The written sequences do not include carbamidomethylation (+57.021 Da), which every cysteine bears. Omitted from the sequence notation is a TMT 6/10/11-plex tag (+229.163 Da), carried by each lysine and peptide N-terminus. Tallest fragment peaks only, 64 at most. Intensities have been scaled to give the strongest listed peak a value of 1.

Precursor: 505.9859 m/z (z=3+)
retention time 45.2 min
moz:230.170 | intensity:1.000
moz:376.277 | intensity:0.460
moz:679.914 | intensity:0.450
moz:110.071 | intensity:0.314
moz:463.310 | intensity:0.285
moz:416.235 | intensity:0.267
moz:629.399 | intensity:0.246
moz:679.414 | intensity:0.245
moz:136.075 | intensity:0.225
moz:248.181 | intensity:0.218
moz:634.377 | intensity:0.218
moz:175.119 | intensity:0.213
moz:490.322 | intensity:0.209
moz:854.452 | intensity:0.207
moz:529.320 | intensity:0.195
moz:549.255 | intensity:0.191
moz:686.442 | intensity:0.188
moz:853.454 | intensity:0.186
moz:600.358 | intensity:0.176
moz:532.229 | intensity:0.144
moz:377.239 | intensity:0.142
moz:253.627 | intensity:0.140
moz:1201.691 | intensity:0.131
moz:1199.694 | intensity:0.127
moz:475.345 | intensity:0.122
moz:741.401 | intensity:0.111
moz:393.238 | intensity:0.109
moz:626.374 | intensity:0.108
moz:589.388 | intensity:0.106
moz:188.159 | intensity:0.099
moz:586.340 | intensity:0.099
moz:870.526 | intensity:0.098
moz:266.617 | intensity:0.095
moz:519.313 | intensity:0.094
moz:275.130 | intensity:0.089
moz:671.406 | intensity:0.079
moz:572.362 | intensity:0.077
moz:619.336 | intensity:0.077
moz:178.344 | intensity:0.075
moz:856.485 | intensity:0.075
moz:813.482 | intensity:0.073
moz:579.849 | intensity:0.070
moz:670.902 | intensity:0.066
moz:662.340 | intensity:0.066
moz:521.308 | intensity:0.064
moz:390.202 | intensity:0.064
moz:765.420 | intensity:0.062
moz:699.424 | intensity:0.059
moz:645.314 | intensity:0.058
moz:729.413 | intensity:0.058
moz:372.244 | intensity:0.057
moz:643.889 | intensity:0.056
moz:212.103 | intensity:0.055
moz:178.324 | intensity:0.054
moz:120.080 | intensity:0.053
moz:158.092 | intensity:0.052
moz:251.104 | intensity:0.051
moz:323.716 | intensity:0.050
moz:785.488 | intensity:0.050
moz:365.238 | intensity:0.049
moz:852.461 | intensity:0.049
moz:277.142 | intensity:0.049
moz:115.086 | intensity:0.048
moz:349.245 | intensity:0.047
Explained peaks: 376.277 = y1 +K; 475.345 = y2 +V; 589.388 = y3 +N; 686.442 = y4 +P; 870.526 = y6 +PS; 377.239 = b1 +F; 490.322 = b2 +L; 323.716 = b3^2 +R; 372.244 = b4^2 +P; 521.308 = b7^2 +SPN; 572.362 = y3-17; 629.399 = b3-17; 813.482 = b5-17; 349.245 = a1; 120.080 = F immonium; 230.170 = tag ion
Candidate: FLRPSPNVK (confidence 99%)
Formula: C65[13C]8H120N16[15N]2O16
Mass error: +1.3 ppm
Cleavages seen: 8 of 8
From protein: Target of Nesh-SH3 (ABI3BP, Q7Z7G0)

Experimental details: Sample source (organism): Homo sapiens. Sample details: material: lower extremity artery. Digested with trypsin. The mass spectrometer used was TripleTOF 5600, with HCD as the fragmentation method.